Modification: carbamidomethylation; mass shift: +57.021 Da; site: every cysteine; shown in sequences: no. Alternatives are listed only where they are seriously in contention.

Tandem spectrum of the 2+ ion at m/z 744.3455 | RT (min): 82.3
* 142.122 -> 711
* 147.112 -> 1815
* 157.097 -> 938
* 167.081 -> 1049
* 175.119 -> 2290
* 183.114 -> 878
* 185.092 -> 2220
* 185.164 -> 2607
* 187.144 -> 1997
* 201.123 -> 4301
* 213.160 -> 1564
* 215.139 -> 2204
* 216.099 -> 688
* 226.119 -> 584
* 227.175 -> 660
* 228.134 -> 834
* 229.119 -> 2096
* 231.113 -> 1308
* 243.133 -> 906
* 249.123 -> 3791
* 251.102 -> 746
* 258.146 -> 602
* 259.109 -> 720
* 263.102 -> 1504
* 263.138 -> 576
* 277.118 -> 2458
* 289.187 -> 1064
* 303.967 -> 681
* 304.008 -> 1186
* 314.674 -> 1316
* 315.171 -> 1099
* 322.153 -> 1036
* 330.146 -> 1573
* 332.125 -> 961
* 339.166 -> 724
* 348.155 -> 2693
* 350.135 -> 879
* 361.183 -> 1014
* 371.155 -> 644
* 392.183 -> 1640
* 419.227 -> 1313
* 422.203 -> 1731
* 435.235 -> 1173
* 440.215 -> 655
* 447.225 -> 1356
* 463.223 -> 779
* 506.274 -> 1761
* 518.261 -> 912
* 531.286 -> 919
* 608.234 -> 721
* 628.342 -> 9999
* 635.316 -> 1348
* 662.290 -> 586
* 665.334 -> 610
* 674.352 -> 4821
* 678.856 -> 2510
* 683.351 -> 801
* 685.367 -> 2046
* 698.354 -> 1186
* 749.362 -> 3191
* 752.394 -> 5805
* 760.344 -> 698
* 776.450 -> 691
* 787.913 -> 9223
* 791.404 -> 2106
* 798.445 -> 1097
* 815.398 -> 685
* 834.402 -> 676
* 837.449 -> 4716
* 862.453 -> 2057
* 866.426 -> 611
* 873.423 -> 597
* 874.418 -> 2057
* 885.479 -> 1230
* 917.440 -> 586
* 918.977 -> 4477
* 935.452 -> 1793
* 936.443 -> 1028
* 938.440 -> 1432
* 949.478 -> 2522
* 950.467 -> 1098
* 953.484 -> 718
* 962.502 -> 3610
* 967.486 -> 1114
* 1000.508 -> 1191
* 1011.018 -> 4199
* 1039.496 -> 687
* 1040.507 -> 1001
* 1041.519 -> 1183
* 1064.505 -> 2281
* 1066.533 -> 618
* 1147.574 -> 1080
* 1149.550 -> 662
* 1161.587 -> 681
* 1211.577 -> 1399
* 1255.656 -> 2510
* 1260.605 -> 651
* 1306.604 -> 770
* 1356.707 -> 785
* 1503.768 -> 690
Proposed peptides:
* EFFDSLNEAIM(ox)R, probability 0.99
PTMs: oxidation on M11 | Chemical formula: C65H98N16O22S | Mass error: +0.1 ppm | Bond coverage: 10 of 11 | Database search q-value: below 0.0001 | Protein: Excitatory amino acid transporter 1 (SLC1A3, P46411) | Residues: 269-280 | Organism: Bos taurus | Neutral mass: 1486.676 Da
Ion assignments: 175.119 is y1, 322.153 is y2, 435.235 is y3, 506.274 is y4, 635.316 is y5, 749.362 is y6, 862.453 is y7, 949.478 is y8, 1064.505 is y9, 1211.577 is y10, 277.118 is b2, 685.367 is y6-CH4SO, 798.445 is y7-CH4SO, 885.479 is y8-CH4SO, 1000.508 is y9-CH4SO, 1147.574 is y10-CH4SO, 259.109 is b2-H2O, 608.234 is b5-H2O, 249.123 is a2
Looks chimeric with: DLYANTVLSGGTTM(ox)YPGIADR, charge 3, m/z 744.36; its peaks: 229.119 is b2, 361.183 is y3, 392.183 is b3, 531.286 is y5, 628.342 is y6, 791.404 is y7, 938.440 is y8

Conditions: Sample organism: Bos taurus. Sample details: material: hypothalamic arcuate nucleus. The proteins were cleaved with trypsin. These are HCD spectra acquired on Q Exactive HF.